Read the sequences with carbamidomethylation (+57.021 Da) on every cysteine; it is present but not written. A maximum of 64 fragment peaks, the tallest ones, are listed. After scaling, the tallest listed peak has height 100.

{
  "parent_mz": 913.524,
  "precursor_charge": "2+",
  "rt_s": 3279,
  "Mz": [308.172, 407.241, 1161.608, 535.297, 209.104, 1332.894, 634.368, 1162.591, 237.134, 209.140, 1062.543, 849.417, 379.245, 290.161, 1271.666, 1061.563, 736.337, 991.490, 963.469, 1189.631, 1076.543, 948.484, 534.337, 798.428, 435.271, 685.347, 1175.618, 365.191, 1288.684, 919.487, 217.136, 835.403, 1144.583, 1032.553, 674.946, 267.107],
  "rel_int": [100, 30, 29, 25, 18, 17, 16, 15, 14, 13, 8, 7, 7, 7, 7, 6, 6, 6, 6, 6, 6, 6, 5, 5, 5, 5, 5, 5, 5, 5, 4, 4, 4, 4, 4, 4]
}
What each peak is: b3 308.172, b4 407.241, b5 535.297, b6 634.368, b9 919.487, b10 1032.553, b11 1161.608, b13^2 685.347, b15^2 798.428, b3-H2O 290.161, b11-NH3 1144.583, a4 379.245, internal-AH 209.104, internal-HV-CO 209.140, internal-HV 237.134, internal-EH 267.107, internal-HVQ 365.191, internal-HALL 435.271
Potential peptides:
* VAHVQVGNNLEHALLVL [99%]
Mods: none; Molecular formula: C82H136N24O23; Theoretical neutral mass: 1825.0210 Da; Intensity explained: 71%; Cleavages seen: 9 of 16; Observed mass: 1825.033 Da; Termini: one end was not made by the enzyme

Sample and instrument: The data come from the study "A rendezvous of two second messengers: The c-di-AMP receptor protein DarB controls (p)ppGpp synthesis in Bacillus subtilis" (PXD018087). organism=Bacillus subtilis subsp. subtilis str. 168. Conditions of this sample: strain: 168; material: affinity pull-down eluate; extract: SDS-PAGE gel band, in-gel trypsin digest. Protein digestion was performed with trypsin. For these spectra the fragmentation method was HCD.